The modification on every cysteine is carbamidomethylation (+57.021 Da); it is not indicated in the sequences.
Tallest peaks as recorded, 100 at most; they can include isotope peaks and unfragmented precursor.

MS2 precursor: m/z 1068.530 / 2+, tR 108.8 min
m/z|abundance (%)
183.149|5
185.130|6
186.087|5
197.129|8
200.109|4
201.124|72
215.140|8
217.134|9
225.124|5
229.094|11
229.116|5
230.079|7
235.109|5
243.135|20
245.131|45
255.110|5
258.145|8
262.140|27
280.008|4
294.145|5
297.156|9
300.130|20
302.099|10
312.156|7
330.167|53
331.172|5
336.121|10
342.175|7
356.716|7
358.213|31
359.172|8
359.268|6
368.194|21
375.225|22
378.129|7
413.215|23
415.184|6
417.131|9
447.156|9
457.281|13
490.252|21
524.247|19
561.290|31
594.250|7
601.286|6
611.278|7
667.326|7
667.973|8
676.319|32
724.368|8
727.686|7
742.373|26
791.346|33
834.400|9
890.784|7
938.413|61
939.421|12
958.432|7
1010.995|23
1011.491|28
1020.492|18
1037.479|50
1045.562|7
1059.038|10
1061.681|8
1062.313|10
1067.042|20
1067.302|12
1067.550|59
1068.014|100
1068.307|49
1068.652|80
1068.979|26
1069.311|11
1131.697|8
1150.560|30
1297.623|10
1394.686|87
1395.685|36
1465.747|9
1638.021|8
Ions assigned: y2 +DK = 262.140 | y3 +L = 375.225 | y4 +D = 490.252 | y5 +A = 561.290 | y6 +D = 676.319 | y7 +D = 791.346 | y8 +F = 938.413 | y9 +V = 1037.479 | y10 +I = 1150.560 | y11 +F = 1297.623 | y12 +P = 1394.686 | b2 +SL = 201.124 | b3 +E = 330.167 | b8 = 742.373 | b3-H2O = 312.156 | b8-H2O = 724.368 | internal-NA = 186.087 | internal-LE-CO = 215.140 | internal-PF-CO = 217.134 | internal-LE-H2O = 225.124 | internal-GGN = 229.094 | internal-LE = 243.135 | internal-PF = 245.131 | internal-GGNA = 300.130 | internal-DDA = 302.099 | internal-LGGN = 342.175 | internal-PFI = 358.213 | internal-FDD = 378.129 | internal-DADL = 415.184 | internal-PFIV = 457.281 | b3 isotope = 331.172 | y8 isotope = 939.421 | y12 isotope = 1395.685
Matches:
#1 SLELGGNAPFIVFDDADLDK (very high)
Calculated monoisotopic mass: 2135.0423 Da
Explained intensity: 53%
Bond coverage: 13 of 19
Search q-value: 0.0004
Measured neutral mass: 2135.045 Da
Cleavage: one end was not made by the enzyme

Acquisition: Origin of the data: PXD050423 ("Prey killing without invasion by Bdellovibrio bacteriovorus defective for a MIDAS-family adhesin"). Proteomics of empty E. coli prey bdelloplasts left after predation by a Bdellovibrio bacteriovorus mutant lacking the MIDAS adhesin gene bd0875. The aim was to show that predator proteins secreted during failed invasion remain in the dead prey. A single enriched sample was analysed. Experimental condition: organism: Escherichia coli prey with Bdellovibrio bacteriovorus predator; strain: B. bacteriovorus HD100 Δbd0875 on E. coli S17-1; material: empty bdelloplasts enriched by Percoll gradient; genotype: predator deletion of bd0875 (MIDAS adhesin). The peptides come from proteins digested with trypsin. Spectra were acquired by HCD fragmentation; the instrument was Q Exactive.